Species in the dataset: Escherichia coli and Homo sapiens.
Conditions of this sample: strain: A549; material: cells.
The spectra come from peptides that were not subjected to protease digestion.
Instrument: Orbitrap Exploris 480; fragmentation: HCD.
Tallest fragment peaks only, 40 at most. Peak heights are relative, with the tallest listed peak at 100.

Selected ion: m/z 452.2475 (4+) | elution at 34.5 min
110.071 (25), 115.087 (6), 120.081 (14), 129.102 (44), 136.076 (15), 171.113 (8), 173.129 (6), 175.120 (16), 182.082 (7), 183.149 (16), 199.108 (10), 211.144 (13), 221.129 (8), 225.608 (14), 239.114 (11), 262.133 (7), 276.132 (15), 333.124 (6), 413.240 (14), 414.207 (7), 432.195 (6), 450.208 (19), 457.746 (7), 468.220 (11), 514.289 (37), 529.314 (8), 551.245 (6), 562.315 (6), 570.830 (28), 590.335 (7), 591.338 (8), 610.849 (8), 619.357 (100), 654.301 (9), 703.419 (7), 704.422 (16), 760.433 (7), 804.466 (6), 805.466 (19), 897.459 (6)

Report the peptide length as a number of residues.
14 residues.

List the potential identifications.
{"HTQTTPLIEYYRKR": 0.99}

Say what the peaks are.
- 110.07: immonium H
- 136.08: immonium Y
- 171.11: int. TP-CO
- 175.12: y1
- 183.15: int. PL-CO
- 199.11: int. TP
- 211.14: int. PL
- 225.61: b4-H2O 2+
- 239.11: b2
- 276.13: b5-H2O 2+
- 413.24: y9 3+
- 450.21: b4-H2O
- 457.75: y6 2+
- 468.22: b4
- 514.29: y7 2+
- 562.32: y8-NH3 2+
- 570.83: y8 2+
- 610.85: y9-NH3 2+
- 619.36: y9 2+
- 897.46: y6-NH3

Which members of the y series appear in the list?
y1, y6, y7, y8 and y9.

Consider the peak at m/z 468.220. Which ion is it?
You are looking at b4 at m/z 468.220, which corresponds to the first 4 residues (HTQT), charge 1+.

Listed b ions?
b2 and b4.

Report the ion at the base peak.
You are looking at y9 2+ at m/z 619.357, which corresponds to the last 9 residues (PLIEYYRKR), charge 2+.